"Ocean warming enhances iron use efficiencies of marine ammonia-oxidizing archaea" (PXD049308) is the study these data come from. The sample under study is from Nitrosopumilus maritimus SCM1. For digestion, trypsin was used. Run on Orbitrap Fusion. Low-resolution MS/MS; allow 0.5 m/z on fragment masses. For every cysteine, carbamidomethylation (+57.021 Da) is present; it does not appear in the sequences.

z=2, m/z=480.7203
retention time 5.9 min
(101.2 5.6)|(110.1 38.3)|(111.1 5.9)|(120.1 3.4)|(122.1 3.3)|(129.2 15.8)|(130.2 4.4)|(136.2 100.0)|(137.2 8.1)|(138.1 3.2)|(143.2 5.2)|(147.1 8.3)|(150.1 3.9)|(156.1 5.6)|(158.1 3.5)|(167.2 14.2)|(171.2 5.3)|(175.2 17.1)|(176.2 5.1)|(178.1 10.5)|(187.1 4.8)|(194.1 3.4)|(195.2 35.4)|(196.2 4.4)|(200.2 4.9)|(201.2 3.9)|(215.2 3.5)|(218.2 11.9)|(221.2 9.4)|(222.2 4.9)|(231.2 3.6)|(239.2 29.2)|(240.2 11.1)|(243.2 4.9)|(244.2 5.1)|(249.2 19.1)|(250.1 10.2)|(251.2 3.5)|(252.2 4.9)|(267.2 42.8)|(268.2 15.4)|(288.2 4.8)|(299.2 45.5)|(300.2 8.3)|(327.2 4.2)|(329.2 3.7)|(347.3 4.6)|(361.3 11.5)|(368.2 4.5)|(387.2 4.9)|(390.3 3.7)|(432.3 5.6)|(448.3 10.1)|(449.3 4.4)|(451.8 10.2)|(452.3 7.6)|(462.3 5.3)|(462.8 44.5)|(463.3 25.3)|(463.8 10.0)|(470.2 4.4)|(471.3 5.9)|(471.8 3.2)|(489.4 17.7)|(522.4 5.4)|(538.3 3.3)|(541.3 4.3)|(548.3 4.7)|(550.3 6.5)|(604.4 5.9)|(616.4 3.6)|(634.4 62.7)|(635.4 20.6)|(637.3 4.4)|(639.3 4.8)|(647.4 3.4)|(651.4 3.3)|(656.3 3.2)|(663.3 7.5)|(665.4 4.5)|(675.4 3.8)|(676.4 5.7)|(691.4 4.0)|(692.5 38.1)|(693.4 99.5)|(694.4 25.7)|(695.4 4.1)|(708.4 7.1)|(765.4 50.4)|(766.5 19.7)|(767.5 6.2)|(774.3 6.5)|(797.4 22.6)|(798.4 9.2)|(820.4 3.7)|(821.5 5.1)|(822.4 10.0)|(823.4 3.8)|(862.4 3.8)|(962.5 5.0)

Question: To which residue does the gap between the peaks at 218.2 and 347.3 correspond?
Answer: That is a gap of 129.1, so it matches glutamate (E) (residue mass 129.0).

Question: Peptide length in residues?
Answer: It contains 8 residues.

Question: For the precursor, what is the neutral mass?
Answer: 959.426 Da. Working: subtract the proton mass 1.00728 from the m/z, then multiply by 2.

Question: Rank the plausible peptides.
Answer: YYGETEAK, very high

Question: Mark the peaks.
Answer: y1 = 147.1, y2 = 218.2, y3 = 347.3, y4 = 448.3, y6 = 634.4, y7 = 797.4, b2 = 327.2, y1-H2O = 129.2, y2-H2O = 200.2, y3-H2O = 329.2, y6-H2O = 616.4, a2 = 299.2, y6 13C = 635.4, y7 13C = 798.4

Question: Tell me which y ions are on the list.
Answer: y1, y2, y3, y4, y6 and y7.